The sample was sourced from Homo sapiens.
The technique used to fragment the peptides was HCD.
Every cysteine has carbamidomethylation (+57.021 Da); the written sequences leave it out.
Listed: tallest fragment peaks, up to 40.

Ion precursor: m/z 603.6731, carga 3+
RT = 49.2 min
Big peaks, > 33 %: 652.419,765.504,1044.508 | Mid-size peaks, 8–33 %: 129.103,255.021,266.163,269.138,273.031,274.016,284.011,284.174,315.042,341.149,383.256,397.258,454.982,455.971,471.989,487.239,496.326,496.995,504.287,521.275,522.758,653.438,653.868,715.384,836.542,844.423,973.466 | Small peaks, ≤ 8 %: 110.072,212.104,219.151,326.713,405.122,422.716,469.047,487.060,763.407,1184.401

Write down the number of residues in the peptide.
A total of 16 residues.

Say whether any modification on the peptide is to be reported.
No, none to report.

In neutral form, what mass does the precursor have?
Take the m/z, subtract 1.00728, multiply what remains by 3, and you get 1807.997 Da.

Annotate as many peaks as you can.
284.174 -> y2+; 397.258 -> y3+; 496.326 -> y4+; 652.419 -> y6+; 326.713 -> y6++; 765.504 -> y7+; 383.256 -> y7++; 836.542 -> y8+; 504.287 -> b4+; 715.384 -> b6+; 844.423 -> b7+; 422.716 -> b7++; 973.466 -> b8+; 487.239 -> b8++; 1044.508 -> b9+; 522.758 -> b9++; 129.103 -> y1-H2O+; 266.163 -> y2-H2O+; 212.104 -> int(PN); 341.149 -> int(EPN); 110.072 -> H immonium

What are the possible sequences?
1. KVFEPNEEALGVVLHK (confidence 99%)

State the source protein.
Mitochondrial import inner membrane translocase subunit TIM44 (TIMM44, O43615), residues 222 to 237.

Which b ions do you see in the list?
b4, b6, b7, b8 and b9.

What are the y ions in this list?
y2, y3, y4, y6, y7 and y8.